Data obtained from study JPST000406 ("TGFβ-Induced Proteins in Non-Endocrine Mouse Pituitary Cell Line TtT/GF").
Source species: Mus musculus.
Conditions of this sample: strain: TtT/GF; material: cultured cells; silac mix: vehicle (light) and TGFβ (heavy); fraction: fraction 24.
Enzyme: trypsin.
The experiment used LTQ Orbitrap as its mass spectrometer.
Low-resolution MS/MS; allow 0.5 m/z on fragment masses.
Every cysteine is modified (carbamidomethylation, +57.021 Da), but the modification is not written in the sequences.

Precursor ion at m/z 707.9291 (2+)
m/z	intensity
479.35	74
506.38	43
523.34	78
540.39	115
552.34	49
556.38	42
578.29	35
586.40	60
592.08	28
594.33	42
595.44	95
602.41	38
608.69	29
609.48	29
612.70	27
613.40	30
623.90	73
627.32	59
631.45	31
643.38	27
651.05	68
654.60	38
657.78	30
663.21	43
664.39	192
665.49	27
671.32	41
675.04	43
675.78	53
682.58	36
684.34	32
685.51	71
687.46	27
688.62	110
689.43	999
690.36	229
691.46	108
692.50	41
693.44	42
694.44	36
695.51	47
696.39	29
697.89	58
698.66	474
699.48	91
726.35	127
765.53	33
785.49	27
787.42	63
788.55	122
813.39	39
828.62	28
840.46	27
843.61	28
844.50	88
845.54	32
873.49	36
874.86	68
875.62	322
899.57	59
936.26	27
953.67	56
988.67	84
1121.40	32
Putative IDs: {"ALNQLSVPLGQLR(+6)": 0.99}
Molecular formula: C56[13C]6H109N19O18 | Theoretical neutral mass: 1413.8399 Da | Error: +2.6 ppm | Matched intensity: 51% | Bond coverage: 5 of 12 | Protein: Conserved oligomeric Golgi complex subunit 2 (Cog2, Q921L5) | Taxon: Mus musculus | Neutral mass: 1413.844 Da
What each peak is:
479.35  y4
523.34  b5-NH3
540.39  b5
627.32  b6
689.43  y6
690.36  y6 isotope
698.66  precursor-H2O++
726.35  b7
788.55  y7
875.62  y8
988.67  y9